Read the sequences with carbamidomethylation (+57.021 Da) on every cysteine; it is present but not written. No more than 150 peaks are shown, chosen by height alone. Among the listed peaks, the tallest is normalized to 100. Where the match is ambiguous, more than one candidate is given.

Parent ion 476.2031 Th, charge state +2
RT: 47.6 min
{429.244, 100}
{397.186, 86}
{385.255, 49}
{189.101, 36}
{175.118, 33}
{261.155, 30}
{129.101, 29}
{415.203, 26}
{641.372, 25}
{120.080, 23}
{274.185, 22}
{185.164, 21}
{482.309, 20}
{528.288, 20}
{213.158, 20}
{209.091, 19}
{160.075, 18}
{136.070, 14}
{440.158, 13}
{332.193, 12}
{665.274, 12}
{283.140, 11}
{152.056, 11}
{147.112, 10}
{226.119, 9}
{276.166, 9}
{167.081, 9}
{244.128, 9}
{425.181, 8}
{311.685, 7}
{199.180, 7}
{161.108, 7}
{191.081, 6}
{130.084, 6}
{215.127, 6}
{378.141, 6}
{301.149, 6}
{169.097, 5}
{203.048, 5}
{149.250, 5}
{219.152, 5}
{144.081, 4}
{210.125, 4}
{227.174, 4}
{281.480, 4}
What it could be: {"(pyro)-QPS(ph)FPANK": "confident, 98%"}
Mods: cyclisation to pyroglutamate on the N-terminus and phosphorylation on S3; Theoretical neutral mass: 950.3899 Da; Mass error: +1.8 ppm; Intensity explained: 34%; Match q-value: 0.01; Source protein: Rab11 family-interacting protein 1 (RAB11FIP1, Q6WKZ4); Taxon: Homo sapiens; Measured neutral mass: 950.392 Da; Order not shown by the fragments: Q1-P2, S3-F4
Fragment ions: 147.112 y1 | 261.155 y2 | 332.193 y3 | 429.244 y4 | 215.127 y4(2+) | 209.091 b2 | 129.101 y1-18 | 130.084 y1-17 | 244.128 y2-17 | 191.081 b2-18 | 425.181 b4-98 | 283.140 PAN internal | 120.080 immonium F

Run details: The sample originates from Homo sapiens. Conditions of this sample: material: cancer cell line. The digestion used trypsin. Acquired on Q Exactive Plus.